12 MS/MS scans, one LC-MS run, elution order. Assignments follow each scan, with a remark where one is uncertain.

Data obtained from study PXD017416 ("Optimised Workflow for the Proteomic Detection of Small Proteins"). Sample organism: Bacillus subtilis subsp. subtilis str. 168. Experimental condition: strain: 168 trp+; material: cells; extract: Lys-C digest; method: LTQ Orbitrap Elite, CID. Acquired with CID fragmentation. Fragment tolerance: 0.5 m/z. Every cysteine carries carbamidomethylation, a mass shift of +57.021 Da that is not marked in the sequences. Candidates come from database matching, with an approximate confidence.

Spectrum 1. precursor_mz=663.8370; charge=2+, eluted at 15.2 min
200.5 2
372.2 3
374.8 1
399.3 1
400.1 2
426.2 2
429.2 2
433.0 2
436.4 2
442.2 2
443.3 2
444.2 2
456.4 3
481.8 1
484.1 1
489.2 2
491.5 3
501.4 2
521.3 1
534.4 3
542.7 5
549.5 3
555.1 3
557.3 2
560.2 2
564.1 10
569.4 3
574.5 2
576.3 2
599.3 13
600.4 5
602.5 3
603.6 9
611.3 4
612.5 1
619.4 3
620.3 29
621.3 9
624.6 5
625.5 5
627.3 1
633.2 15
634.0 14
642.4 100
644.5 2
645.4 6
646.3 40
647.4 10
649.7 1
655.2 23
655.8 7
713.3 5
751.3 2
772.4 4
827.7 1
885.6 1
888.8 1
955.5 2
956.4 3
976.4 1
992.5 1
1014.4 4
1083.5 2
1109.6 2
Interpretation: (+43.01)-TVKEIHEENGK, 35%
What each peak is: y5 576.3, y6 713.3, y8 955.5, y9 1083.5, b3 372.2

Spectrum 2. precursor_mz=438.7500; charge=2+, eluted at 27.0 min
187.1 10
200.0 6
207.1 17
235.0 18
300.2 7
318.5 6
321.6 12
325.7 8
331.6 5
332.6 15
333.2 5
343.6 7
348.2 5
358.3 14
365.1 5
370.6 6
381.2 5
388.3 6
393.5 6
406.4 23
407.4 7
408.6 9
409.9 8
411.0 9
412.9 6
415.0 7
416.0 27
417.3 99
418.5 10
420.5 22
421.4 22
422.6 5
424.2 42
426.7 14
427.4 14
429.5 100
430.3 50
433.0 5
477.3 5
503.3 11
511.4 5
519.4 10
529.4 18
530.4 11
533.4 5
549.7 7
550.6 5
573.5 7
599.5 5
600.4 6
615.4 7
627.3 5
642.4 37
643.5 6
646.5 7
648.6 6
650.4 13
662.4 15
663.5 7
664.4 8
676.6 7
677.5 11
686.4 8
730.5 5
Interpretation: YALK(+43.01)PNK, 90%
PTMs: carbamylation on K4
Elemental formula: C40H65N11O11
Source protein: Uncharacterized protein YjcM (yjcM, O31635)
Position in protein: 270-276
Order not shown by the fragments: Y1-A2, P5-N6
What each peak is: y3 358.3, y4 529.4, y5 642.4, b2 235.0, b3 348.2, b4 519.4, b6 730.5, a2 207.1, precursor-18^2+ 429.5, y5 isotope 643.5

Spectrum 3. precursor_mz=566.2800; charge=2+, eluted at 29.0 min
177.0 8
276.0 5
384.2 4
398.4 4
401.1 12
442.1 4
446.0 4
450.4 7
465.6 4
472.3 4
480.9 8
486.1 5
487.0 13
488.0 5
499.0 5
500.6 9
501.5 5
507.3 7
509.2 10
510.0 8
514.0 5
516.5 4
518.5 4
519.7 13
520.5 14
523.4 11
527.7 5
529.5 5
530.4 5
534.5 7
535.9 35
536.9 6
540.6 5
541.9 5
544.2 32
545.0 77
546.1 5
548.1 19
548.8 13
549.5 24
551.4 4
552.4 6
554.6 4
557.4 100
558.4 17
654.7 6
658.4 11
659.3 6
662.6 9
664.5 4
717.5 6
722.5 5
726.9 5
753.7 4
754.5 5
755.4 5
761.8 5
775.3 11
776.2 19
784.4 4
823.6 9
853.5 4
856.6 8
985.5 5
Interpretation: (+43.01)-AGHTNFTVNK, 55%
What each peak is: y6 722.5, y7 823.6, y9^2+ 509.2, b9 985.5, b5-17 507.3, b8-18 853.5, precursor-18^2+ 557.4

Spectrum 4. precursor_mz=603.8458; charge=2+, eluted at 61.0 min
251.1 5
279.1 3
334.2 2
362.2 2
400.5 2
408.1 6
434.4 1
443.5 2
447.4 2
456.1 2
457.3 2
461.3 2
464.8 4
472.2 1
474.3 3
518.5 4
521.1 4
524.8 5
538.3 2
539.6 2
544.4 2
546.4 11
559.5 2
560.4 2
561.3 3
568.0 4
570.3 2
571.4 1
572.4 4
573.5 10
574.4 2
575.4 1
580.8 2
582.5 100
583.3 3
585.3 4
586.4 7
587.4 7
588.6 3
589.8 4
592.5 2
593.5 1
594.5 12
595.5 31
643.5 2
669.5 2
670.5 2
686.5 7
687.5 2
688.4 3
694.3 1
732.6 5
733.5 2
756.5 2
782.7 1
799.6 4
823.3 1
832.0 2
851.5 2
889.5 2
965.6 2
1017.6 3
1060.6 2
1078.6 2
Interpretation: DYEIVLRK(+43.01)K, 90%
PTMs: carbamylation on K8
Elemental formula: C54H91N15O16
Source protein: Septum site-determining protein DivIVA (divIVA, P71021)
Position in protein: 35-43
Order not shown by the fragments: R7-K9
What each peak is: y3 474.3, y4 587.4, y5 686.5, y6 799.6, y6^2+ 400.5, y7^2+ 464.8, y8^2+ 546.4, b2 279.1, b3 408.1, b4 521.1, y5-17 669.5, a2 251.1, precursor-18^2+ 594.5, y4 isotope 588.6, y5 isotope 687.5

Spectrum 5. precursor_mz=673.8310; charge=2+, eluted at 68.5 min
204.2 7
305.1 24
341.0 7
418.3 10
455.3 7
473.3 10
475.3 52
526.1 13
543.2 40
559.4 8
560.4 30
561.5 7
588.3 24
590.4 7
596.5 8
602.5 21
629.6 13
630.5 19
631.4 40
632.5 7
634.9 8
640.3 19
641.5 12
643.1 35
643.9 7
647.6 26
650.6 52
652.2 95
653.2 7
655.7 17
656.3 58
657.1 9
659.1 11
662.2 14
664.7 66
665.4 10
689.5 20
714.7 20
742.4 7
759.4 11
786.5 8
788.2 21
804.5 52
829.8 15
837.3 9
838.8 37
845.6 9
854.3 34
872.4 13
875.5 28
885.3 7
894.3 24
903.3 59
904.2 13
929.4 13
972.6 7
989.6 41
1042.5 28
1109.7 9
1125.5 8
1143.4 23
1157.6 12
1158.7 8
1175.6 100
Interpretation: (+43.01)-QGENADTLGLTGK, 85%
PTMs: carbamylation on the N-terminus
Elemental formula: C54H91N17O23
Source protein: Aconitate hydratase A (citB, P09339)
Position in protein: 834-846
Order not shown by the fragments: G2-E3, G12-K13
What each peak is: y2 204.2, y3 305.1, y4 418.3, y5 475.3, y6 588.3, y7 689.5, y8 804.5, y9 875.5, y10 989.6, y12 1175.6, b5 543.2, b7 759.4, b8 872.4, b9 929.4, b10 1042.5, b11 1143.4, y8-18 786.5, y10-17 972.6, y12-18 1157.6, b3-17 341.0, b4-17 455.3, b6-18 640.3, b7-17 742.4, b11-18 1125.5, precursor-18^2+ 664.7, y12-18 isotope 1158.7

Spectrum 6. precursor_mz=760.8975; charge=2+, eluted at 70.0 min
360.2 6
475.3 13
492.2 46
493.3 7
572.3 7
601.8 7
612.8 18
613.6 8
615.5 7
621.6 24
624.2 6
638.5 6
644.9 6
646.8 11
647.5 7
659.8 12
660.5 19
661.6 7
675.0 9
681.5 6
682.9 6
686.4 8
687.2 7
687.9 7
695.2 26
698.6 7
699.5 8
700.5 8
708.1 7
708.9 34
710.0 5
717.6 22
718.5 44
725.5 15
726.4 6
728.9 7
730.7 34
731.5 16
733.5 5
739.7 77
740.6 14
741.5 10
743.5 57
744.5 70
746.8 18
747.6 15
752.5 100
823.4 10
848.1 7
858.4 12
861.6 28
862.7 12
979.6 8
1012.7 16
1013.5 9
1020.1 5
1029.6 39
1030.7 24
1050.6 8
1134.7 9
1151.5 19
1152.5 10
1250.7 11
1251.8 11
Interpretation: (+43.01)-KVVTARYPAPDFN, 55%; K(+43.01)VVTARYPAPDFN, 30%
The peaks do not settle the modification site.
Source protein: Malonate-semialdehyde dehydrogenase (iolA, P42412)
Position in protein: 475-487
What each peak is under the best match: y4 492.2, y6 660.5, y7 823.4, y8 979.6, y9 1050.6, y10 1151.5, y11 1250.7, b6 698.6, b7 861.6, b9 1029.6, b11^2+ 621.6, y4-17 475.3, y10-17 1134.7, b6-17 681.5, y4 isotope 493.3, y6 isotope 661.6, b7 isotope 862.7, b9 isotope 1030.7, y10 isotope 1152.5

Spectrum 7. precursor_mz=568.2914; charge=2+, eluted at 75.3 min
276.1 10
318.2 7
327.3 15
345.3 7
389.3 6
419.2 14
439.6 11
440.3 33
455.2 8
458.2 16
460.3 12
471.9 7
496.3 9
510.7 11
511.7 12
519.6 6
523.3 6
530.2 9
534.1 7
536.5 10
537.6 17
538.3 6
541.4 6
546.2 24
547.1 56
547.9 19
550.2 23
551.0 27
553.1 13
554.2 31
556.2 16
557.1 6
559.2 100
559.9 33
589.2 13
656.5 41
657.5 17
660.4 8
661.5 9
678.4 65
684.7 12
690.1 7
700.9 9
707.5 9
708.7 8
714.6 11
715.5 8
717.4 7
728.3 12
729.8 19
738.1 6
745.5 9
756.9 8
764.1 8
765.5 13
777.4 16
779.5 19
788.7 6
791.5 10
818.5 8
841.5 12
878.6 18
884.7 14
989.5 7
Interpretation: (+43.01)-TISIMQTNGK, 90%
PTMs: carbamylation on the N-terminus
Elemental formula: C46H82N14O17S
Source protein: Iron(3+)-hydroxamate-binding protein FhuD (fhuD, P37580)
Position in protein: 191-200
Order not shown by the fragments: N8-G9
What each peak is: y3 318.2, y4 419.2, y5 547.1, y6 678.4, y7 791.5, y8 878.6, y9^2+ 496.3, b3 345.3, b4 458.2, b5 589.2, b6 717.4, b7 818.5, b9 989.5, y5-17 530.2, y6-18 660.4, b3-18 327.3, precursor-18^2+ 559.2

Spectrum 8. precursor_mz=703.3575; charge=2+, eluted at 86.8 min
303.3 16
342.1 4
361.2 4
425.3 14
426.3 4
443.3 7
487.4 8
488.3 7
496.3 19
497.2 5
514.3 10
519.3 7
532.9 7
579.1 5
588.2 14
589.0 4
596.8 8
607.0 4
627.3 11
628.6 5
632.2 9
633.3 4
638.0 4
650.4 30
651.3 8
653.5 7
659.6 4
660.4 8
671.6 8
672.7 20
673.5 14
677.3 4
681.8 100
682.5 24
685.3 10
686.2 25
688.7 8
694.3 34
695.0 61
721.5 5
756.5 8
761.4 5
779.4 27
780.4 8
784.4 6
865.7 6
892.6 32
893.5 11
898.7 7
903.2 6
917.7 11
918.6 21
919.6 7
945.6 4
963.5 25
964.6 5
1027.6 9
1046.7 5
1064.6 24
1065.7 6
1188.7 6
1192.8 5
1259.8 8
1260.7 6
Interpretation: (+43.01)-GIQTALEMTDRK, 90%
PTMs: carbamylation on the N-terminus
Elemental formula: C57H100N18O21S
Source protein: RsbT co-antagonist protein RsbRA (rsbRA, P42409)
Position in protein: 257-268
Order not shown by the fragments: T9-D10
What each peak is: y2 303.3, y4 519.3, y5 650.4, y6 779.4, y7 892.6, y8 963.5, y9 1064.6, y9^2+ 532.9, y10 1192.8, y10^2+ 596.8, y11^2+ 653.5, b3 342.1, b4 443.3, b5 514.3, b6 627.3, b7 756.5, b11 1259.8, y6-18 761.4, y8-18 945.6, b4-18 425.3, b5-18 496.3, precursor-18^2+ 694.3, y5 isotope 651.3, y6 isotope 780.4, y7 isotope 893.5, y8 isotope 964.6, y9 isotope 1065.7, b11 isotope 1260.7

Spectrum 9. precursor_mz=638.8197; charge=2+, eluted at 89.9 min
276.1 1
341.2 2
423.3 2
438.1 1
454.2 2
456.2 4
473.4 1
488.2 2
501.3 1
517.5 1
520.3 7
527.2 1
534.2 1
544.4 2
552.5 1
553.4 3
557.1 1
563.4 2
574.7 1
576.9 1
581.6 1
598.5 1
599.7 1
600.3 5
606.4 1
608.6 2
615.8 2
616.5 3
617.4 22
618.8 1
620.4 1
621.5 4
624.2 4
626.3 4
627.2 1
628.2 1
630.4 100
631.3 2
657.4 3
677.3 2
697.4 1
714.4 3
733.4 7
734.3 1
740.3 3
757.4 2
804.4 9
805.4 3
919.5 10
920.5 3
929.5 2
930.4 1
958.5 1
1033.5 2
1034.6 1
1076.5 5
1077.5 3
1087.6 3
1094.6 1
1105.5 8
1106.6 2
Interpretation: (+43.01)-KWDAVNPFEK, 90%
PTMs: carbamylation on the N-terminus
Elemental formula: C59H85N15O17
Source protein: Benzaldehyde dehydrogenase YfmT (yfmT, O06478)
Position in protein: 60-69
Order not shown by the fragments: V5-N6, P7-K10
What each peak is: y4 520.3, y6 733.4, y7 804.4, y8 919.5, y9 1105.5, y9^2+ 553.4, y5-17 617.4, y9-18 1087.6, b2-17 341.2, b3-17 456.2, b5-17 626.3, b6-17 740.3, b5-17 isotope 627.2, y6 isotope 734.3, y7 isotope 805.4, y8 isotope 920.5, y9 isotope 1106.6

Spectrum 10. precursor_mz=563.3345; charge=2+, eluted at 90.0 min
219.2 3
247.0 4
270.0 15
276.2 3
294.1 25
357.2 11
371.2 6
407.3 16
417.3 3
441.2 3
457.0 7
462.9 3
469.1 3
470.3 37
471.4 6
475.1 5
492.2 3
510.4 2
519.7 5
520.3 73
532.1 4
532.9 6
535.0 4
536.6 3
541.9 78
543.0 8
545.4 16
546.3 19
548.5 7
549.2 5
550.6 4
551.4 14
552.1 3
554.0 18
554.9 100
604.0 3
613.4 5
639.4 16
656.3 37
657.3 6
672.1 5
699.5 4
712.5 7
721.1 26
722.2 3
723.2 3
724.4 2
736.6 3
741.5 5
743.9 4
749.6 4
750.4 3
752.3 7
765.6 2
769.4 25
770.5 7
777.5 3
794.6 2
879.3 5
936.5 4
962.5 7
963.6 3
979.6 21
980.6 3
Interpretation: (+43.01)-VLERDLPIK, 90%
PTMs: carbamylation on the N-terminus
Elemental formula: C50H88N14O15
Source protein: Nitrate reductase alpha chain (narG, P42175)
Position in protein: 444-452
Order not shown by the fragments: V1-E3, R4-D5, P7-I8
What each peak is: y4 470.3, y6^2+ 371.2, b5 656.3, b6 769.4, b8 979.6, b5-17 639.4, b6-17 752.3, b8-17 962.5, y3 or a3 357.2, y4 isotope 471.4, b5 isotope 657.3, b6 isotope 770.5, b8-17 isotope 963.6, b8 isotope 980.6

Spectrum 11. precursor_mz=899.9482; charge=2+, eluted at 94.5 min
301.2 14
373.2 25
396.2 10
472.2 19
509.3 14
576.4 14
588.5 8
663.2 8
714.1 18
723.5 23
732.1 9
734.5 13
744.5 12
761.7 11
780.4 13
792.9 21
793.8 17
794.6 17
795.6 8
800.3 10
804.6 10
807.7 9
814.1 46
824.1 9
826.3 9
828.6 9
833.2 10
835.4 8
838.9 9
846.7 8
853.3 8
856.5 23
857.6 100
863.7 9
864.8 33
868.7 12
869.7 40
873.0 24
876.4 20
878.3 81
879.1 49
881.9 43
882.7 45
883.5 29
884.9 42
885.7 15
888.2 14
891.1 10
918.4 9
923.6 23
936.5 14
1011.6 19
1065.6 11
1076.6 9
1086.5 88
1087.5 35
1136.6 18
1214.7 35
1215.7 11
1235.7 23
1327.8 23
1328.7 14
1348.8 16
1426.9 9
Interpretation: (+43.01)-EAEVLKYEAFTSSPGK, 85%
PTMs: carbamylation on the N-terminus
Elemental formula: C80H123N19O28
Source protein: Uncharacterized isomerase YfhB (yfhB, O31570)
Position in protein: 3-18
Order not shown by the fragments: A2-E3, E8-A9, T11-S13, P14-K16
What each peak is: y3 301.2, y6 576.4, y7 723.5, y9 923.6, y10 1086.5, y11 1214.7, y12 1327.8, y13 1426.9, y13^2+ 714.1, y15^2+ 814.1, b3 373.2, b4 472.2, b7 876.4, b9 1076.6, precursor-18^2+ 891.1, y10 isotope 1087.5, y11 isotope 1215.7, y12 isotope 1328.7

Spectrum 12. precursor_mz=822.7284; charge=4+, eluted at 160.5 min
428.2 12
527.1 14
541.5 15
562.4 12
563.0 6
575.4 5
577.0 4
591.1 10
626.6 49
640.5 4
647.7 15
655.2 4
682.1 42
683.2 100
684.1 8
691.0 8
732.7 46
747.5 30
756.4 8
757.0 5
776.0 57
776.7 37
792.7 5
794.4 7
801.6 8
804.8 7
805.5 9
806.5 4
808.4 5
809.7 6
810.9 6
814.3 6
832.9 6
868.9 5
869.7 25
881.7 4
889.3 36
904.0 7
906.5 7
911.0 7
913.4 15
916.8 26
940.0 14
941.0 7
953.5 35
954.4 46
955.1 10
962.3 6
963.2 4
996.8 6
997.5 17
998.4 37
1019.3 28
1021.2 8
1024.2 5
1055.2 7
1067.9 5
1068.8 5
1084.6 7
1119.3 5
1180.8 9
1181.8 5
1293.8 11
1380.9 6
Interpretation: (+43.01)-ALAELPSREGLLSMLLSVLQAPVRNLALAAK, 75%
What each peak is: y10^2+ 527.1, y11^2+ 562.4, y12^2+ 626.6, y13^2+ 683.2, y14^2+ 732.7, y15^2+ 776.0, y17^2+ 889.3, y19^2+ 998.4, y26^3+ 916.8, y28^3+ 997.5, y29^3+ 1021.2, b4 428.2, b5 541.5, b11 1180.8, b11^2+ 591.1, b12 1293.8, b12^2+ 647.7, b13 1380.9, b13^2+ 691.0, b16^2+ 869.7, b17^2+ 913.4, b19^2+ 1019.3, b18-18^2+ 953.5, y27^3+ or y18^2+ 954.4, b11 isotope 1181.8